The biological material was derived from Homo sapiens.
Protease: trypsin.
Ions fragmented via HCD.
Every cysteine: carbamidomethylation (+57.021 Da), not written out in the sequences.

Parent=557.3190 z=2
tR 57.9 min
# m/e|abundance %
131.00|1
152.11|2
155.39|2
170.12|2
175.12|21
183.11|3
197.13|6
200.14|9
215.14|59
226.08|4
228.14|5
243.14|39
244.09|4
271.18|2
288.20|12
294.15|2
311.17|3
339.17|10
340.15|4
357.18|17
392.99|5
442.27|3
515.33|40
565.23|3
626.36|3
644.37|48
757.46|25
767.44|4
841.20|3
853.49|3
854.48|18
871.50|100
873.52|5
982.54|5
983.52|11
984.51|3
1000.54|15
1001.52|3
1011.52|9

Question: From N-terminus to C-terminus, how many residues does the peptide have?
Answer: Peptide length = 9 residues.

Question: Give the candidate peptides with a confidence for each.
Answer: LENLENLLR 0.99

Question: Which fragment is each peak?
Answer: 175.12 -> y(1), 200.14 -> int(NL-CO), 215.14 -> a(2), 226.08 -> int(EN-H2O), 228.14 -> int(NL), 243.14 -> b(2), 244.09 -> int(EN), 271.18 -> y(2)-NH3, 288.20 -> y(2), 339.17 -> b(3)-H2O, 340.15 -> b(3)-NH3, 357.18 -> b(3), 515.33 -> y(4), 626.36 -> y(5)-H2O, 644.37 -> y(5), 757.46 -> y(6), 853.49 -> y(7)-H2O, 854.48 -> y(7)-NH3, 871.50 -> y(7), 982.54 -> y(8)-H2O, 983.52 -> y(8)-NH3, 1000.54 -> y(8)

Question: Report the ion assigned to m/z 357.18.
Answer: What appears at m/z 357.18 is b(3), namely the first 3 residues (LEN), charge 1+.

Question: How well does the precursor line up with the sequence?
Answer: With a calculated m/z of 557.3168, the error comes to +4.0 ppm.

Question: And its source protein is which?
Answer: Zinc finger protein 398 (ZNF398, Q8TD17), residues 113 to 121 (shared; other genes: 1).

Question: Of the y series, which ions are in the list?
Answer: y1, y2, y4, y5, y6, y7 and y8.